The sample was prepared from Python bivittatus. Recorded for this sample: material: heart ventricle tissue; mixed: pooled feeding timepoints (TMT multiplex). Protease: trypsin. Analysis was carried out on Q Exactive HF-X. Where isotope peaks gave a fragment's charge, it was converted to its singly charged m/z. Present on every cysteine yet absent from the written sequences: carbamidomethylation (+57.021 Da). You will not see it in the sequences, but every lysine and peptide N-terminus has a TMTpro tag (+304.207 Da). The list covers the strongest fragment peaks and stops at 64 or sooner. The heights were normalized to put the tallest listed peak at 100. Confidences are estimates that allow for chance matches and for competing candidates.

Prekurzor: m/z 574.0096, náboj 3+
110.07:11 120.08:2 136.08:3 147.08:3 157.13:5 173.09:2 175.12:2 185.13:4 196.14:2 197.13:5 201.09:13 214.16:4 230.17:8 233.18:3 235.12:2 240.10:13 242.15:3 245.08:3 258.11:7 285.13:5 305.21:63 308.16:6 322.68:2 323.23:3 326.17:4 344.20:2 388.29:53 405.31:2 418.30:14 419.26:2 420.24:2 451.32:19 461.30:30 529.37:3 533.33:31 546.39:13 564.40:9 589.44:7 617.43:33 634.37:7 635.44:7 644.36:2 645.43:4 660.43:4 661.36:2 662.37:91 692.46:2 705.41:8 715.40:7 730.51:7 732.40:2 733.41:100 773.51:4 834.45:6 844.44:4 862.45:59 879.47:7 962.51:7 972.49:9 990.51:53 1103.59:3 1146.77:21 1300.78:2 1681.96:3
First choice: none found
Neutral mass: 1719.007 Da